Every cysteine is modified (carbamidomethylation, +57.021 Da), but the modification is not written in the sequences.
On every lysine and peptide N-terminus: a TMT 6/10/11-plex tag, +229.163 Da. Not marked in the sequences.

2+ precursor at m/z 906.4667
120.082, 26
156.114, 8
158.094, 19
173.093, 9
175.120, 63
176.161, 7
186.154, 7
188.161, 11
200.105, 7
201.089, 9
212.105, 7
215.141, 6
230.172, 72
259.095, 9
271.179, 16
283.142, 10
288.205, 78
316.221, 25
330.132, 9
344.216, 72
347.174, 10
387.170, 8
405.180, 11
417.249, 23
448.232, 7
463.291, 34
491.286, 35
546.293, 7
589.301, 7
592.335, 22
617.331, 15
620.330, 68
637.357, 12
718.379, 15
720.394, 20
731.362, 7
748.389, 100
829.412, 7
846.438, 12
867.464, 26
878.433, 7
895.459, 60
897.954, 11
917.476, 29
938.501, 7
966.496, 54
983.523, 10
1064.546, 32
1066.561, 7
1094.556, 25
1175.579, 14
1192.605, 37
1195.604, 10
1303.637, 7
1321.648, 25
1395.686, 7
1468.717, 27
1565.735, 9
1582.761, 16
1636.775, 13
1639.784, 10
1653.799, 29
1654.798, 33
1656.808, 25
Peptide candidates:
#1 NFEQFAQTAEEIR | 99%
PTMs: only the fixed ones
Theoretical neutral mass: 1810.9053 Da
Bond coverage: 12 of 12
From protein: Phosphoenolpyruvate carboxykinase (ATP) (pckA, B8FZX0)
Position in protein: 495-507
Organism: Desulfitobacterium hafniense
Neutral mass: 1810.919 Da
Stretches of unproven order: none
Assigned peaks: 120.08 is Imm-F, 158.09 is y1-NH3+, 173.09 is int(TA), 175.12 is y1+, 200.11 is int(AQ), 201.09 is int(AE), 230.17 is intact tag, 259.10 is int(EE), 271.18 is y2-NH3+, 288.21 is y2+, 316.22 is a1+, 330.13 is int(AEE), 344.22 is b1+, 347.17 is int(QFA), 387.17 is int(FEQ-H2O), 405.18 is int(FEQ), 417.25 is y3+, 463.29 is a2+, 491.29 is b2+, 546.29 is y4+, 592.34 is a3+, 617.33 is y5+, 620.33 is b3+, 718.38 is y6+, 720.39 is a4+, 731.36 is b4-NH3+, 748.39 is b4+, 829.41 is y7-NH3+, 846.44 is y7+, 867.46 is a5+, 878.43 is b5-NH3+, 895.46 is b5+, 897.95 is parent-NH3++, 917.48 is y8+, 938.50 is a6+, 966.50 is b6+, 1064.55 is y9+, 1066.56 is a7+, 1094.56 is b7+, 1175.58 is y10-NH3+, 1192.61 is y10+, 1195.60 is b8+, 1303.64 is y11-H2O+, 1321.65 is y11+, 1395.69 is b10+, 1468.72 is y12+

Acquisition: Organism: Desulfitobacterium hafniense DCB-2. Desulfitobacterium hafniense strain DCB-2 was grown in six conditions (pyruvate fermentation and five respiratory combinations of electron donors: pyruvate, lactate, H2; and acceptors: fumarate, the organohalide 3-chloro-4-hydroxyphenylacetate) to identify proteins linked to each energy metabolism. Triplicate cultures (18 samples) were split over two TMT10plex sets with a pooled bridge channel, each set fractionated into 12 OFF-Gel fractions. Sample details: strain: DCB-2; material: cells; extract: OFF-Gel peptide fraction; fraction: 01. Proteolysis was carried out with trypsin. Setup: Orbitrap Fusion Lumos, HCD.